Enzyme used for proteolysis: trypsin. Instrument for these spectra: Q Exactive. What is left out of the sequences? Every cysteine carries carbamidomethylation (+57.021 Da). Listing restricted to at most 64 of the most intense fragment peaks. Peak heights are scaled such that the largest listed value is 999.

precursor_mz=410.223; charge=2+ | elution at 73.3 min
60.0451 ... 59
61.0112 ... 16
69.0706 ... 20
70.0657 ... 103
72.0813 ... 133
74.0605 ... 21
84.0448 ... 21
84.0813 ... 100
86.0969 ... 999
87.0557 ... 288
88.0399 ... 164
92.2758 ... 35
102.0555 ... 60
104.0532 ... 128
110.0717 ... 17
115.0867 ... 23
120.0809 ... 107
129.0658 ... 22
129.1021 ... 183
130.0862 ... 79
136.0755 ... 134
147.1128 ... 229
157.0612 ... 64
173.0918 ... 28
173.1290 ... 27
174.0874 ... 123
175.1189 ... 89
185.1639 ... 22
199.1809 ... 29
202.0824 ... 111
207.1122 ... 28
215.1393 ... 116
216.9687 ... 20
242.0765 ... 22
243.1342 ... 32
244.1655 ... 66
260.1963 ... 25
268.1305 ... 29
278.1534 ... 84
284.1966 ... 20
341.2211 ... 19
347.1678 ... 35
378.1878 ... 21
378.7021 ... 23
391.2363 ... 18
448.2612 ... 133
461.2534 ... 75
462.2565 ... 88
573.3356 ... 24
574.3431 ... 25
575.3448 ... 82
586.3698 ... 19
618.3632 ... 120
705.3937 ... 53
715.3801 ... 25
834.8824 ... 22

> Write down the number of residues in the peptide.
The peptide is 8 residues long.

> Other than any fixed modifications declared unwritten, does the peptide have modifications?
Nope.

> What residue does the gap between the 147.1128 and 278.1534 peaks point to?
Measured gap 131.0406 versus residue mass 131.0405: a match to methionine (M).

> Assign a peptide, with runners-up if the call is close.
{"NSGLGLMK": "99%"}

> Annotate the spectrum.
{"y1": 147.1128, "y2": 278.1534, "y3": 391.2363, "y4": 448.2612, "y6": 618.3632, "y7": 705.3937, "b2": 202.0824, "y1-18": 129.1021, "y1-17": 130.0862, "b3-17": 242.0765, "a1": 87.0557, "a2": 174.0874, "int LGL": 284.1966, "int GLGL": 341.2211, "Imm-S": 60.0451, "Imm-K-17": 84.0813, "Imm-L/I": 86.0969, "Imm-M": 104.0532}

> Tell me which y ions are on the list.
y1, y2, y3, y4, y6 and y7.

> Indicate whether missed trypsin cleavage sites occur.
There are none.

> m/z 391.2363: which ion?
The ion y3 accounts for m/z 391.2363: the last 3 residues (LMK), charge 1+.